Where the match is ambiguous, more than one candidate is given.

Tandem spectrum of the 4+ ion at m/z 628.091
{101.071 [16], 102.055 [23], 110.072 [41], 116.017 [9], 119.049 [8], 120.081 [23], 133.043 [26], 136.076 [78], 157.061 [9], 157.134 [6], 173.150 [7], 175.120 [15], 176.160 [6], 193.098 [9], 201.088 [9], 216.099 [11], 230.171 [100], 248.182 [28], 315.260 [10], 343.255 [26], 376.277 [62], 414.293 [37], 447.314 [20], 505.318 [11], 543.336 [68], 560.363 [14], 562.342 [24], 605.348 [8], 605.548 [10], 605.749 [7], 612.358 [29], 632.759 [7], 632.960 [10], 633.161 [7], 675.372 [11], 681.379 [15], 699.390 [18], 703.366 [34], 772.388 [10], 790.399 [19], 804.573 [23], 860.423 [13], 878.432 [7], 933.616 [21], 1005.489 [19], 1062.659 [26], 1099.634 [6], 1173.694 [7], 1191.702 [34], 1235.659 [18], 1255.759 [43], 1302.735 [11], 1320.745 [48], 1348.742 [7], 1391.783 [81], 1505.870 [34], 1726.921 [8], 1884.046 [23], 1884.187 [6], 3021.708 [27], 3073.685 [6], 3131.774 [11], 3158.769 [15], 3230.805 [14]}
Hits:
1. [TMT6plex]-IAEC[Carbamidomethyl]SSQLAEEEEK[TMT6plex]AK[TMT6plex] (prob. 99%)
Modifications: a TMT 6/10/11-plex tag on the N-terminus, carbamidomethylation on C4, a TMT 6/10/11-plex tag on K14 and a TMT 6/10/11-plex tag on K16; Formula: C98[13C]12H184N23[15N]3O37S; Calculated monoisotopic mass: 2508.3350 Da; Intensity explained: 53%; Bonds covered: 14 of 15; Protein match: Myosin-10 (MYH10, P35580); Location: 1008-1023; Species: Homo sapiens; Neutral mass: 2508.335 Da; Stretches of unproven order: S6-Q7
Labelled peaks: imm. Q 101.07 | imm. E 102.06 | imm. C(cam) 133.04 | tag ion 230.17 | a1 315.26 | b1 343.26 | y1 376.28 | b2 414.29 | y2 447.31 | b3 543.34 | a4 675.37 | b4 703.37 | b5-H2O 772.39 | b5 790.40 | y3 804.57 | y4 933.62 | b7 1005.49 | y5 1062.66 | y6-H2O 1173.69 | y6 1191.70 | y7-H2O 1302.74 | y7 1320.75 | y8 1391.78

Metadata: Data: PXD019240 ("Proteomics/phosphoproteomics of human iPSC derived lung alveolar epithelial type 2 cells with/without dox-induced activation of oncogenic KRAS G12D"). Organism: Homo sapiens. Conditions of this sample: strain: iPSC line with NKX2-1 GFP and SFTPC tdTomato reporters; material: iPSC-derived alveolar epithelial type 2 cells; genotype: doxycycline-inducible KRAS G12D in AAVS1; extract: whole proteome; tmt mix: doxycycline vs vehicle. Digest: trypsin. The data come from Q Exactive HF-X. The peak lists were processed by MaxQuant, which moves fragments of known charge to their 1+ m/z.